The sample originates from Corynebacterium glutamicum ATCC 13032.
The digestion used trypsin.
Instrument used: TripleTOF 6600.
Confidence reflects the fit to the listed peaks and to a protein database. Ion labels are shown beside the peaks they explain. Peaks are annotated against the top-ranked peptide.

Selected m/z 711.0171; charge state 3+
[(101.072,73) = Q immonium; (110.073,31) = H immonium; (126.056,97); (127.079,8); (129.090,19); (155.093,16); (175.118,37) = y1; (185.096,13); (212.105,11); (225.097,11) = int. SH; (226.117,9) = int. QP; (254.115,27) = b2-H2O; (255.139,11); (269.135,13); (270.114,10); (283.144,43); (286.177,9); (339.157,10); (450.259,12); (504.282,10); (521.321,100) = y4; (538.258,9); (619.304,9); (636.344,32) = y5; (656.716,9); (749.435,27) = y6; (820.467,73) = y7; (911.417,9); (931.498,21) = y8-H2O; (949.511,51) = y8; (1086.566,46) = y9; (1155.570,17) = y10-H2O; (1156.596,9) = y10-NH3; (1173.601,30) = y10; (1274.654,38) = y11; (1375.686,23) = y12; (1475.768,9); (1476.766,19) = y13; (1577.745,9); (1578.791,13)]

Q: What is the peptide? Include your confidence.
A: [Acetyl]-TQPGQTTTTSHEAIDAFKR
Confidence in the match: high
Competing matches: n/a

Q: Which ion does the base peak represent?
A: The signal at m/z 521.321 is annotated y4: the last 4 residues (AFKR), charge 1+.

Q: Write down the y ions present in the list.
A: y1, y4, y5, y6, y7, y8, y9, y10, y11, y12 and y13.

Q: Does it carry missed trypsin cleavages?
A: No cut occurred after K18, so the count is 1.